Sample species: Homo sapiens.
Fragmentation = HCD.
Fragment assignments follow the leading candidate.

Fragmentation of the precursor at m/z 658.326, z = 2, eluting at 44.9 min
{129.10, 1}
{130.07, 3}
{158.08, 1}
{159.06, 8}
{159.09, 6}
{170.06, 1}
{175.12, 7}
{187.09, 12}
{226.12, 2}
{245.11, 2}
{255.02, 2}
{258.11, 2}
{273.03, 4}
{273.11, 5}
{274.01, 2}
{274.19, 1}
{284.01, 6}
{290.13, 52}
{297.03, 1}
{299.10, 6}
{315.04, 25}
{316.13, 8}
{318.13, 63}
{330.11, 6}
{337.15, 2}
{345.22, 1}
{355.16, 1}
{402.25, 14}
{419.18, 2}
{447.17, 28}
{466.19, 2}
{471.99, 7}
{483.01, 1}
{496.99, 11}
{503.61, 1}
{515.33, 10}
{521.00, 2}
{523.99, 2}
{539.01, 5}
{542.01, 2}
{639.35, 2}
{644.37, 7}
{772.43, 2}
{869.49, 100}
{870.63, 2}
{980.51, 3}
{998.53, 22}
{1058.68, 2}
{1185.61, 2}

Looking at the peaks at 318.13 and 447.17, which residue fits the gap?
The gap is 129.04, which matches glutamate (E), residue mass 129.04.

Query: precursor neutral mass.
1314.637 Da, where the mass equals 2 times (m/z − 1.00728).

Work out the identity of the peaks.
y1 (175.12) | y2 (274.19) | y3 (345.22) | y4 (402.25) | y5 (515.33) | y6 (644.37) | y7 (772.43) | y8 (869.49) | y9 (998.53) | b2 (318.13) | b3 (447.17) | a2 (290.13) | a3 (419.18) | int(PQ) (226.12) | int(QE) (258.11) | int(WE) (316.13) | int(EPQ-H2O) (337.15) | int(EPQ) (355.16) | W immonium (159.09)

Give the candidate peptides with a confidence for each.
MWEPQELGAVR (99%)

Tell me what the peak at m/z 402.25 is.
m/z 402.25 = y4; the last 4 residues (GAVR), charge 1+.

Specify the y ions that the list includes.
y1, y2, y3, y4, y5, y6, y7, y8 and y9.

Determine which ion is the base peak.
The m/z 869.49 peak is y8, meaning the last 8 residues (PQELGAVR), charge 1+.